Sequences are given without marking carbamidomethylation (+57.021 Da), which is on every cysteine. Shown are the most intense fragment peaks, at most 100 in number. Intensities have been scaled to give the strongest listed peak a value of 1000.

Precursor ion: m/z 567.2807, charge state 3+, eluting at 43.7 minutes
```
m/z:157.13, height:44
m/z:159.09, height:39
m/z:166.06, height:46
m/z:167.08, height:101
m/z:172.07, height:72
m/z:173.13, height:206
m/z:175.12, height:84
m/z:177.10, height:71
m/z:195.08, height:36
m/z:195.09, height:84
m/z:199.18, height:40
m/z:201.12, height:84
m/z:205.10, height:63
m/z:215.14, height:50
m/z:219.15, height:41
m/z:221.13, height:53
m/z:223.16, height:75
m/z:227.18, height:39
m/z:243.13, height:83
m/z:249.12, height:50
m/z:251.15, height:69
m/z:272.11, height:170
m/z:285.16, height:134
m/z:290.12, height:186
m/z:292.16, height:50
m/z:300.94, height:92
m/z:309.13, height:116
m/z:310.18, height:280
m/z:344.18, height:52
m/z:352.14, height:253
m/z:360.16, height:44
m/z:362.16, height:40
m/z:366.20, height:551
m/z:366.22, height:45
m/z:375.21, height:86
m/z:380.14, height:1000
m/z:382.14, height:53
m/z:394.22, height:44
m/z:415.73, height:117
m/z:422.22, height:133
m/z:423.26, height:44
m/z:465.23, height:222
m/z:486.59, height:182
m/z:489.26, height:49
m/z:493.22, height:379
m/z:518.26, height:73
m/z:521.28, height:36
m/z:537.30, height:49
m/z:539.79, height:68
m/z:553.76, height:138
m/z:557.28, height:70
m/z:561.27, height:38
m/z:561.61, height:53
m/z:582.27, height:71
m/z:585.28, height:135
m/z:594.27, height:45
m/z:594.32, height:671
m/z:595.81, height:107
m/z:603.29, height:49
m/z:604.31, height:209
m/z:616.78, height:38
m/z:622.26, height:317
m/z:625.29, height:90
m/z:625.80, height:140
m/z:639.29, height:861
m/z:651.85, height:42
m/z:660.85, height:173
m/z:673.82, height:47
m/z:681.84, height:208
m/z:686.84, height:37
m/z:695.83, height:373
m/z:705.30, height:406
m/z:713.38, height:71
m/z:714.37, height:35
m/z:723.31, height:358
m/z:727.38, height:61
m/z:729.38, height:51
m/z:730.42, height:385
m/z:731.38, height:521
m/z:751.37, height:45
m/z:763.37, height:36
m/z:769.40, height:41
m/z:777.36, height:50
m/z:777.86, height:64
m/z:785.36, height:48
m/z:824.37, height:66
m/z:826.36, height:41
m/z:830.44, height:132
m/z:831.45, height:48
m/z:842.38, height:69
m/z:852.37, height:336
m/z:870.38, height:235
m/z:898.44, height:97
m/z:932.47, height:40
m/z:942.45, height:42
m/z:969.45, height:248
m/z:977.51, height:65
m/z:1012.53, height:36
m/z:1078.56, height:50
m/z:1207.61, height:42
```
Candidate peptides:
1. [Gln->pyro-Glu]-QMHIETFVHGNLYK (confidence 99%)
Molecular formula: C78H114N20O21S
Intensity explained: 71%
Cleavages seen: 12 of 13
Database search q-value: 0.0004
Order taken from the database: Q1-M2
Ions assigned: 310.18: y2; 423.26: y3; 537.30: y4; 594.32: y5; 731.38: y6; 366.20: y6++; 415.73: y7++; 977.51: y8; 489.26: y8++; 1078.56: y9; 539.79: y9++; 1207.61: y10; 604.31: y10++; 660.85: y11++; 729.38: y12++; 486.59: y12+++; 380.14: b3; 493.22: b4; 622.26: b5; 723.31: b6; 362.16: b6++; 870.38: b7; 969.45: b8; 553.76: b9++; 582.27: b10++; 639.29: b11++; 695.83: b12++; 777.36: b13++; 292.16: y2-H2O; 651.85: y11-H2O++; 705.30: b6-H2O; 852.37: b7-H2O; 352.14: a3; 465.23: a4; 594.27: a5; 842.38: a7; 172.07: GN internal; 195.09: HG internal; 215.14: IE-CO internal; 221.13: TF-CO internal; 223.16: HI-CO internal; 243.13: IE internal; 249.12: TF internal; 251.15: HI internal; 285.16: GNL internal; 309.13: HGN internal; 344.18: IET internal; 422.22: HGNL internal; 777.86: b13++ M+1

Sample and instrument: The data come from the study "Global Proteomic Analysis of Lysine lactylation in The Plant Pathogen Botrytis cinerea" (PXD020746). Experimental condition: organism: Botrytis cinerea; strain: B05.10; material: mycelium; genotype: wild type; medium: YEPD; extract: anti-lactyllysine enriched tryptic peptides. The protein sample was treated with trypsin for digestion. The instrument in this experiment was Q Exactive HF; ions were fragmented by HCD.